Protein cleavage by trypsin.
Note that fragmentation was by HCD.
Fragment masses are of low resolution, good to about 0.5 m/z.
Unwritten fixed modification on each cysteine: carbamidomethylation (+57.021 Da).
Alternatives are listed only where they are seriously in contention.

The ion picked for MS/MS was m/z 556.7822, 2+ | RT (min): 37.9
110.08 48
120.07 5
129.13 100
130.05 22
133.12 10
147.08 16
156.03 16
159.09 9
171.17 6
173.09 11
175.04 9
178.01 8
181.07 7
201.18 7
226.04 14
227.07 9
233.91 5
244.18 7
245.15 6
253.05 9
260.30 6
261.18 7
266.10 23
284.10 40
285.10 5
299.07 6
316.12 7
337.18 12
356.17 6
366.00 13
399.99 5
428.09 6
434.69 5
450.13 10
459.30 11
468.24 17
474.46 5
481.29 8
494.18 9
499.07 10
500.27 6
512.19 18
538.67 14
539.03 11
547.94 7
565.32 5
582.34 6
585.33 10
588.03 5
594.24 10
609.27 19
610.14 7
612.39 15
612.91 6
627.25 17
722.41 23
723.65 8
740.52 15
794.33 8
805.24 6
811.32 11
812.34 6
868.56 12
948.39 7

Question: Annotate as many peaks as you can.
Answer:
m/z 147.08: y1
m/z 284.10: y2
m/z 512.19: y4
m/z 627.25: y5
m/z 868.56: y7
m/z 434.69: y7²⁺
m/z 129.13: y1-H2O
m/z 266.10: y2-H2O
m/z 494.18: y4-H2O
m/z 609.27: y5-H2O
m/z 356.17: b3-NH3
m/z 468.24: b4-H2O
m/z 811.32: b7-H2O
m/z 948.39: b8-H2O
m/z 110.08: Imm-H
m/z 610.14: y5-H2O 13C

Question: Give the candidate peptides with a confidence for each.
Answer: EDKLDLDHK - secure

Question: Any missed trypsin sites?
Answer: The count is 1, after K3.

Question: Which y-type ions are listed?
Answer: y1, y2, y4, y5 and y7.

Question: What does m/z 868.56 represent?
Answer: m/z 868.56 = y7; the last 7 residues (KLDLDHK), charge 1+.

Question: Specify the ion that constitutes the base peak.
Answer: What appears at m/z 129.13 is y1-H2O, namely the last residue (K), charge 1+ after loss of water.